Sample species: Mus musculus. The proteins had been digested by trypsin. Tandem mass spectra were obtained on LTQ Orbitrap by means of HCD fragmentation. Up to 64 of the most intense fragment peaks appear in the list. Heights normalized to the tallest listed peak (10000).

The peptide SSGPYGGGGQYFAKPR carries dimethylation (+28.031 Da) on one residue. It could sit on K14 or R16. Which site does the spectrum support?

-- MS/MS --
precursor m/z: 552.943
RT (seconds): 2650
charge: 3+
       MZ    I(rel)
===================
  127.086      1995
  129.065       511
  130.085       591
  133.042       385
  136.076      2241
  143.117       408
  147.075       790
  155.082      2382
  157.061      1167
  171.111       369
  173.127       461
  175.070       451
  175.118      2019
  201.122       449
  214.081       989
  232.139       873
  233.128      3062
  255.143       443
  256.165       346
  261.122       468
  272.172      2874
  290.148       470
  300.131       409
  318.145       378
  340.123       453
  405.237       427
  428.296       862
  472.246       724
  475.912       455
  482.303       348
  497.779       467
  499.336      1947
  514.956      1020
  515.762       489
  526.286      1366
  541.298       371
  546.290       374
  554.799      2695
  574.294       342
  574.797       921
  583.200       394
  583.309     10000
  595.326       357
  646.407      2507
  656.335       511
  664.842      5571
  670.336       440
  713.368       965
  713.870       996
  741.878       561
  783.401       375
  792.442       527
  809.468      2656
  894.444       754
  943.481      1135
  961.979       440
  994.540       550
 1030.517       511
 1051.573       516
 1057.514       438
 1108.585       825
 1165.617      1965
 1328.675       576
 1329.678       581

Result: site K14, SSGPYGGGGQYFAK[+28.0313]PR. The fragment evidence, y1+ at 175.118 and y2+ at 272.172, agrees with K14 but not with R16.

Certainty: strong, 90%
Fragment matches: {"y1+": 175.118, "y2+": 272.172, "y3+": 428.296, "y4+": 499.336, "y5+": 646.407, "y6+": 809.468, "y6++": 405.237, "y8+": 994.540, "y8++": 497.779, "y9+": 1051.573, "y9++": 526.286, "y10+": 1108.585, "y10++": 554.799, "y11+": 1165.617, "y11++": 583.309, "y12+": 1328.675, "y12++": 664.842, "y13++": 713.368, "y13+++": 475.912, "y14++": 741.878, "b2+": 175.070, "y2-NH3+": 255.143, "y4-NH3+": 482.303, "y6-NH3+": 792.442, "y10-NH3++": 546.290, "y11-NH3++": 574.797, "y12-NH3++": 656.335, "b2-H2O+": 157.061, "b3-H2O+": 214.081, "a2+": 147.075, "int(GP-CO)": 127.086, "int(GP)": 155.082, "int(PY-CO)": 233.128, "int(PY)": 261.122, "int(GGGQ)": 300.131, "int(GPY)": 318.145, "imm Y": 136.076, "y13++ 13C": 713.870, "y12+ 13C": 1329.678}